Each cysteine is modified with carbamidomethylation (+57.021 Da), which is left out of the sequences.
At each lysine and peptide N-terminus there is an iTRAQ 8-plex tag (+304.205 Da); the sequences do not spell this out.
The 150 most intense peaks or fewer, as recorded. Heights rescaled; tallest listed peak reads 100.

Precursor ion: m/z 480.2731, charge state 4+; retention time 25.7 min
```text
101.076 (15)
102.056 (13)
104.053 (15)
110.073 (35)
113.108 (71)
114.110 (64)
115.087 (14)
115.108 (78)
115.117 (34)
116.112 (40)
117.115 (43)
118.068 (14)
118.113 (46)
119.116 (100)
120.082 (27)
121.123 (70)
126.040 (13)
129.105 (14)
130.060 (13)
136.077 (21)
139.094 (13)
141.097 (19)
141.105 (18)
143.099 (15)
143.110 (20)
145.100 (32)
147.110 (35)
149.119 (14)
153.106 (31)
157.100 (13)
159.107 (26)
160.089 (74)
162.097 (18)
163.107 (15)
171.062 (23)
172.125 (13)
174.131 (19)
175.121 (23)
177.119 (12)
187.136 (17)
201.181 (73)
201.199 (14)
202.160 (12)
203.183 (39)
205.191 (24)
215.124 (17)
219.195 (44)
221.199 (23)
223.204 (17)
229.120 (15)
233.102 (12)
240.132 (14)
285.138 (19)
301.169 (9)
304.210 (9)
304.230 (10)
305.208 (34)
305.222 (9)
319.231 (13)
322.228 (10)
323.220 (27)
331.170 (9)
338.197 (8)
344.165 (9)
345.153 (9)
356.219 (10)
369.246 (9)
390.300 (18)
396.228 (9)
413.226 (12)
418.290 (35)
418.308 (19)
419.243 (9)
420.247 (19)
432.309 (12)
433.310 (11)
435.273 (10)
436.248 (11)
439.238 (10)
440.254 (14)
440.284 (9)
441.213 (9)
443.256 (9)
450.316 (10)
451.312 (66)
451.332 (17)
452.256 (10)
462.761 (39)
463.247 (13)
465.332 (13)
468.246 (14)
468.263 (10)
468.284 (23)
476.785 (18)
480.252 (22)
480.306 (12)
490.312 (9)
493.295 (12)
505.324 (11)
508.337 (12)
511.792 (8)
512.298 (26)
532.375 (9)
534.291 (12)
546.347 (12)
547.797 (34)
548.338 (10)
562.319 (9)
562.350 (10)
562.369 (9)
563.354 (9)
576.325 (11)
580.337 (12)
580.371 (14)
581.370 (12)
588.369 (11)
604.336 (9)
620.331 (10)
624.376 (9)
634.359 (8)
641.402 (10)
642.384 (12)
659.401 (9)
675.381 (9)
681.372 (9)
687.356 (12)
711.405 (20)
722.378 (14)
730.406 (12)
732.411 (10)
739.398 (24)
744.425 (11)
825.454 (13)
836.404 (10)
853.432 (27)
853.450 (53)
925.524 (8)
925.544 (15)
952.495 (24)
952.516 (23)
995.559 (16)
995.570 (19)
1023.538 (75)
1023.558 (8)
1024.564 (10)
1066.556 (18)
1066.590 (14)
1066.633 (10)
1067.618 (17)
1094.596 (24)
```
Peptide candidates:
* YRDNVAALMEK [0.99]
Mass error: +1.5 ppm
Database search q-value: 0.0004
Species: Mus musculus
Ion assignments: tag reporter (119.116) | tag reporter (115.108) | b(6) (1023.538) | tag reporter (113.108) | tag reporter (121.123) | y(1) (451.312) | tag reporter (114.110) | b(4) (853.450) | tag reporter (118.113) | tag reporter (117.115) | tag reporter (116.112) | tag reporter (115.117) | b(7)(2+) (547.797) | b(7) (1094.596) | b(3) (739.398) | b(5) (952.516) | b(1) (468.284) | imm(Y) (136.077) | y(3) (711.405) | a(6) (995.559) | imm(M) (104.053) | b(3)-17 (722.378) | b(5)-17(2+) (468.246) | y(2) (580.371) | a(7) (1066.590) | a(4) (825.454) | imm(E) (102.056) | y(1)-18 (433.310) | y(2)-18 (562.350) | a(1) (440.284) | b(8)(2+) (604.336) | b(2) (624.376)

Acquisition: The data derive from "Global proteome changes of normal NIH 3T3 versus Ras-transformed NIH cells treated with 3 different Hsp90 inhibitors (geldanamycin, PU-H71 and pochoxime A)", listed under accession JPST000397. The sample is from Mus musculus. Sample conditions: material: cultured fibroblast cells; time: 24 h treatment; medium: DMEM with 10% fetal bovine serum; mixed in run: normal NIH-3T3 and Ras-transformed NIH-3T3 cells treated with vehicle (DMSO), geldanamycin, PU-H71 or pochoxime A. Peptides were produced with trypsin as the protease. Spectrometer: TripleTOF 5600.